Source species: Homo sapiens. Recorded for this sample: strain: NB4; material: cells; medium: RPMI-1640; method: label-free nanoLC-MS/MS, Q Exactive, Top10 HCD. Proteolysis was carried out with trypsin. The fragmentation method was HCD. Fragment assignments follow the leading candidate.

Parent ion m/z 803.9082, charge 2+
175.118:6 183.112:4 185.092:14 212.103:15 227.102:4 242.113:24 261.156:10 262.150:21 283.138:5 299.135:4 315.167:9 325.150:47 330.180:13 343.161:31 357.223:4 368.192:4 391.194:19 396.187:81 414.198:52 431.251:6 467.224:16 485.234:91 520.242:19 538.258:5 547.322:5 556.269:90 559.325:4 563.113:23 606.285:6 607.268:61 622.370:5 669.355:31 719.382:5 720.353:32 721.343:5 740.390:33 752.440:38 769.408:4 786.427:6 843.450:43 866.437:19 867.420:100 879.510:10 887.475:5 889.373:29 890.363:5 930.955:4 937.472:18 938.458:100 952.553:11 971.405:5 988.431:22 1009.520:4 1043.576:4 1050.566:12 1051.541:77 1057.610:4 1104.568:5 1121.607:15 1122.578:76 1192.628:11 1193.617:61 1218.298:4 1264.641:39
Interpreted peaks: y1 +R at 175.12; y2 +S at 262.15; y3 +E at 391.19; y5 +SQ at 606.29; y6 +L at 719.38; y7 +F at 866.44; y8 +A at 937.47; y9 +L at 1050.57; y10 +A at 1121.61; y11 +A at 1192.63; y10-NH3 at 1104.57
Potential peptides: {"(carb)-AAGTAAALAFLSQESR": "90%"}
Precursor mass error: -5.7 ppm; Source protein: Nucleoplasmin-3 (NPM3, O75607); Location: 2-17; Protein's organism: Homo sapiens; Observed mass: 1605.802 Da; Order not shown by the fragments: A1-A5, S12-Q13